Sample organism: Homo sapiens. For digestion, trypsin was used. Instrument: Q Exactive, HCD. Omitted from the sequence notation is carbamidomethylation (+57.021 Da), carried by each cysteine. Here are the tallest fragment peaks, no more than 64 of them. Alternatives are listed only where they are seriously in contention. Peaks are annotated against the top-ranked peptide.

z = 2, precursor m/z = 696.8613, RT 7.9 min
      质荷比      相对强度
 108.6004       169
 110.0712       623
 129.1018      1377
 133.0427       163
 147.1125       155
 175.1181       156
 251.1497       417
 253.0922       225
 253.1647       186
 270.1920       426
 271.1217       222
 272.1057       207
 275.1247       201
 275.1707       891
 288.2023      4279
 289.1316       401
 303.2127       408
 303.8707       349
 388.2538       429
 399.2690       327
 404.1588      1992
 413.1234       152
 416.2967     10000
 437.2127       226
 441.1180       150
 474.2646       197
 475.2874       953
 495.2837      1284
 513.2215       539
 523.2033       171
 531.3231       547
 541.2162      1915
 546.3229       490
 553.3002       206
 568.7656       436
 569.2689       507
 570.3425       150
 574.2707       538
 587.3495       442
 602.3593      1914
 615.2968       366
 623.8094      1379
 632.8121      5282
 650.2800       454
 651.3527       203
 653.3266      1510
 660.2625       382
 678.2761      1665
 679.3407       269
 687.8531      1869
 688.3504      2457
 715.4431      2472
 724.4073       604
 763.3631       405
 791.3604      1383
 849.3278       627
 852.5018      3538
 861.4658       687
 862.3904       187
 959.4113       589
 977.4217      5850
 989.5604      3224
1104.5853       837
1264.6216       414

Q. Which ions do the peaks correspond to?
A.
y1 +K 147.1125
y2 +R 303.2127
y3 +L 416.2967
y4 +D 531.3231
y5 +A 602.3593
y6 +I 715.4431
y7 +H 852.5018
y8 +H 989.5604
y8(2+) 495.2837
y9 +D 1104.5853
y10 +C 1264.6216
y10(2+) 632.8121
b2 +KC 289.1316
b3 +D 404.1588
b4 +H 541.2162
b5 +H 678.2761
b6 +I 791.3604
b7 +A 862.3904
b8 +D 977.4217
b10(2+) +LR 623.8094
y1-H2O 129.1018
y3-NH3 399.2690
b2-H2O 271.1217
b2-NH3 272.1057
b4-H2O 523.2033
b5-H2O 660.2625
b8-H2O 959.4113
b10-NH3(2+) 615.2968
a4 513.2215
a5 650.2800
a6 763.3631
precursor-H2O(2+) 687.8531
precursor-NH3(2+) 688.3504
int. HI 251.1497
int. DH 253.0922
int. LR 270.1920
int. HH 275.1247
int. CDH 413.1234
int. HIAD 437.2127
imm(H) 110.0712
imm(C(cam)) 133.0427

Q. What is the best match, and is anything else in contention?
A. KCDHHIADLRK (99%)